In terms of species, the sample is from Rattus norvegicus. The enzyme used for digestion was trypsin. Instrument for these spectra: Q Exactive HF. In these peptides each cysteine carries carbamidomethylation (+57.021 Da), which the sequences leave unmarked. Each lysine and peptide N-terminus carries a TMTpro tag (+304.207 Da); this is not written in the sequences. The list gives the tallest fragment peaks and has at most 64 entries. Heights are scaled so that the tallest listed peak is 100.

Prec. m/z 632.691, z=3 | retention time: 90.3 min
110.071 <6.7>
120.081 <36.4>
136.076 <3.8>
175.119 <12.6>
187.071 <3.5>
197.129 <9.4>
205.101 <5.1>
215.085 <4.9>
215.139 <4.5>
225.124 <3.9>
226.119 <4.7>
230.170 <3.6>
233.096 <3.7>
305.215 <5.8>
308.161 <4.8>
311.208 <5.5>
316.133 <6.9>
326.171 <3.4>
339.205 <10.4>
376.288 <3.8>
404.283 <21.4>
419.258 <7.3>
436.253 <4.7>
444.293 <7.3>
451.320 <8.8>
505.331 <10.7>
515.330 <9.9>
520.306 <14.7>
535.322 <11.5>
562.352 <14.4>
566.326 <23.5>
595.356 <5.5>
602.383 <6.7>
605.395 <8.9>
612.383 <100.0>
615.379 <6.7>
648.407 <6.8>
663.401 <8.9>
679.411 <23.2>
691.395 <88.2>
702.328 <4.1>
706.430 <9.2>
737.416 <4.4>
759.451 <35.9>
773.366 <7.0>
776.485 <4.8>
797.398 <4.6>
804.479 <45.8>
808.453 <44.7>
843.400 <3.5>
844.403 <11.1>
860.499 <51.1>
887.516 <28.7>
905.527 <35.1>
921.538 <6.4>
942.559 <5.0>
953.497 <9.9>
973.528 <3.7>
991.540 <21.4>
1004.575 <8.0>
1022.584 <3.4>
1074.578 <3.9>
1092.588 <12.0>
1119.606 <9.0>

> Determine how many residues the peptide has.
It contains 15 residues.

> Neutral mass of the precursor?
Computed: 1895.051 Da. Method: (m/z − 1.00728) × 3.

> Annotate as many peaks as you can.
175.119	y_1
444.293	y_4
515.330	y_5
612.383	y_6
759.451	y_7
860.499	y_8
991.540	y_9
1092.588	y_10
404.283	b_1
505.331	b_2
562.352	b_3
691.395	b_4
804.479	b_5
905.527	b_6
595.356	y_6-NH3
973.528	y_9-H2O
1074.578	y_10-H2O
887.516	b_6-H2O
1119.606	b_8-H2O
376.288	a_1
663.401	a_4
776.485	a_5
187.071	int GE
197.129	int LT-H2O
205.101	int TM-CO
215.085	int TM-H2O
215.139	int LT
226.119	int PAG
233.096	int TM
339.205	int PAGI
120.081	imm F
305.215	tag ion

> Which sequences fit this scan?
VTGELTMTFPAGIVR [near certain, 99%]

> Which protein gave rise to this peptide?
FCH and mu domain containing endocytic adaptor 1 (Fcho1, D3ZIM5), residues 644 to 658.

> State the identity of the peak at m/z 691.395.
The identity of the m/z 691.395 peak is b_4: the first 4 residues (VTGE), charge 1+.

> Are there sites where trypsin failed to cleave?
No missed sites.

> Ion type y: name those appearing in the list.
y1, y4, y5, y6, y7, y8, y9 and y10.